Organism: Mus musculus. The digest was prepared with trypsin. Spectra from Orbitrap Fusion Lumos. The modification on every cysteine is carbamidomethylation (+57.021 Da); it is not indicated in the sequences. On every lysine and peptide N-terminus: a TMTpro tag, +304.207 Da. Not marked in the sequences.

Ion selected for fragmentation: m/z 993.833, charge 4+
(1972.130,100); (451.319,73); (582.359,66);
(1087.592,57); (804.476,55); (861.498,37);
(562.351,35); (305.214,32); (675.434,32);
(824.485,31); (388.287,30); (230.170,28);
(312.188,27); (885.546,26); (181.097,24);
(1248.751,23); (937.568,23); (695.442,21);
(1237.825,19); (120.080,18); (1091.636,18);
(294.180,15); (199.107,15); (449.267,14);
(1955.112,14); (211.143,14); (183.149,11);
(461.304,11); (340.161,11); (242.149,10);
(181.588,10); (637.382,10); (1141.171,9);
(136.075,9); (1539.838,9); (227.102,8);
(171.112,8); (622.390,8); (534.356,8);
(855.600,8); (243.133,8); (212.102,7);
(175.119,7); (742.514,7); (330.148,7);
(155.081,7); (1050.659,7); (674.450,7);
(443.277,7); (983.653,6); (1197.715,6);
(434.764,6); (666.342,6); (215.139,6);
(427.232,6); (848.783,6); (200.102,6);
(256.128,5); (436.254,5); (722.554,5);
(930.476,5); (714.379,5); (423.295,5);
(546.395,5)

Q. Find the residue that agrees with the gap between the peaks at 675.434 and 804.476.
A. The gap amounts to 129.042; the matching residue is glutamate (E) at residue mass 129.043.

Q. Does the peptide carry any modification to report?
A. No, none.

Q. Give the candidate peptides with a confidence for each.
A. GSILEGPEPNQLKPLVIQAMPTLIELMK, 99%

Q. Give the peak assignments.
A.
- internal-GP, 155.081
- internal-PT-CO, 171.112
- internal-PT-H2O, 181.097
- internal-PL-CO, 183.149
- internal-PT, 199.107
- internal-QA, 200.102
- internal-PL, 211.143
- internal-PN, 212.102
- internal-TL, 215.139
- internal-PE, 227.102
- internal-QL, 242.149
- internal-LE, 243.133
- cleaved tag, 305.214
- internal-MPT, 330.148
- internal-PNQ, 340.161
- internal-PLVI, 423.295
- b2, 449.267
- y1, 451.319
- a3, 534.356
- internal-LK, 546.395
- b3, 562.351
- y2, 582.359
- internal-PLVIQA, 622.390
- internal-QLK, 674.450
- b4, 675.434
- y3, 695.442
- internal-KPLV, 742.514
- b5, 804.476
- y4, 824.485
- b6, 861.498
- internal-PNQLK, 885.546
- y5, 937.568
- y6, 1050.659
- b8, 1087.592
- b15(2+), 1091.636
- b16(2+), 1141.171
- b17(2+), 1197.715
- y8, 1248.751
- b12, 1539.838
- b13-NH3, 1955.112
- b13, 1972.130